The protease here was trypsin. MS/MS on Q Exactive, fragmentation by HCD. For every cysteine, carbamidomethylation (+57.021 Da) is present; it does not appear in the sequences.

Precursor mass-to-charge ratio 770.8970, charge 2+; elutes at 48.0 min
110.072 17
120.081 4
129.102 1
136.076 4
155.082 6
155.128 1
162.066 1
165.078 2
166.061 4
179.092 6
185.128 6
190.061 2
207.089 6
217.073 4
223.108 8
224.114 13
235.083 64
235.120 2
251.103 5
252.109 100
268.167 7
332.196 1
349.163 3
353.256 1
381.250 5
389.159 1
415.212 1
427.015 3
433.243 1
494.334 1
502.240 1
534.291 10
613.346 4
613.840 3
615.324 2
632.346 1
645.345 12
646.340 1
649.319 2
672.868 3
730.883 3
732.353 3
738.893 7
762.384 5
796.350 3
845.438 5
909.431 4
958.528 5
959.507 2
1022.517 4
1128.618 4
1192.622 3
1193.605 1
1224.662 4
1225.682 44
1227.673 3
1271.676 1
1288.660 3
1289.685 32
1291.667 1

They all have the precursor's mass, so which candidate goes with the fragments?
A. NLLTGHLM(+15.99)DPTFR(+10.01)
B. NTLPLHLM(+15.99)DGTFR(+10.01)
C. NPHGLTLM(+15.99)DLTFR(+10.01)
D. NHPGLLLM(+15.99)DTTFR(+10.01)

The answer is NHPGLLLM(+15.99)DTTFR(+10.01), option D. Ion matches (b and y): 3 for A, 3 for B, 6 for C and 14 for D.

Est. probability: 0.99
Labelled peaks: 110.072 [immonium H], 120.081 [immonium F], 155.082 [int(PG)], 185.128 [y1], 224.114 [a2], 235.083 [b2-NH3], 235.120 [int(HP)], 252.109 [b2], 268.167 [int(PGL)], 332.196 [y2], 349.163 [b3], 381.250 [int(PGLL)], 389.159 [b4-NH3], 433.243 [y3], 494.334 [int(PGLLL)], 502.240 [b5-NH3], 534.291 [y4], 613.346 [y11-CH4SO^2+], 615.324 [b6-NH3], 632.346 [b6], 645.345 [y11^2+], 649.319 [y5], 732.353 [y6-CH4SO], 738.893 [precursor-CH4SO^2+], 762.384 [precursor-NH3^2+], 796.350 [y6], 845.438 [y7-CH4SO], 909.431 [y7], 958.528 [y8-CH4SO], 1022.517 [y8], 1192.622 [y10], 1225.682 [y11-CH4SO], 1271.676 [y11-H2O], 1289.685 [y11]